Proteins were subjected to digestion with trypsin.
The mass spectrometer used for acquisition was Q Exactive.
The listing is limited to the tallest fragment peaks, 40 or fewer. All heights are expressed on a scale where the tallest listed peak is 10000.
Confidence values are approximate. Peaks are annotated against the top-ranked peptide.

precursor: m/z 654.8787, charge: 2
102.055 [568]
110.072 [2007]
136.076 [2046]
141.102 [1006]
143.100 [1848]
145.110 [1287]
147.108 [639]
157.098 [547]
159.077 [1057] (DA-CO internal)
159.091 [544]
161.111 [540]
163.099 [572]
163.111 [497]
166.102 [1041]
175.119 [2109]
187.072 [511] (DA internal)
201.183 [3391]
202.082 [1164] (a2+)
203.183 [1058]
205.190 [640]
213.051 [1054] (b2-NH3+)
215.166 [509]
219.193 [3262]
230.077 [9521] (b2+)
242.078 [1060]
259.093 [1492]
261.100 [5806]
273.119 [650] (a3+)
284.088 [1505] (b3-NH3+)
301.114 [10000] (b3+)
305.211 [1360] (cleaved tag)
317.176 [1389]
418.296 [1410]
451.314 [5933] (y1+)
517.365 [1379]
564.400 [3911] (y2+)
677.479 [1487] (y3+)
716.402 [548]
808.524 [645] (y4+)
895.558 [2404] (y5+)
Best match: NDALSMIIK[iTRAQ8plex]
Assignment confidence: 99%
Elemental formula: C50[13C]7H101N14[15N]O17S
Calculated monoisotopic mass: 1307.7426 Da
Precursor error: +0.2 ppm
Bonds covered: 7 of 8
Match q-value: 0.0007
Neutral mass: 1307.743 Da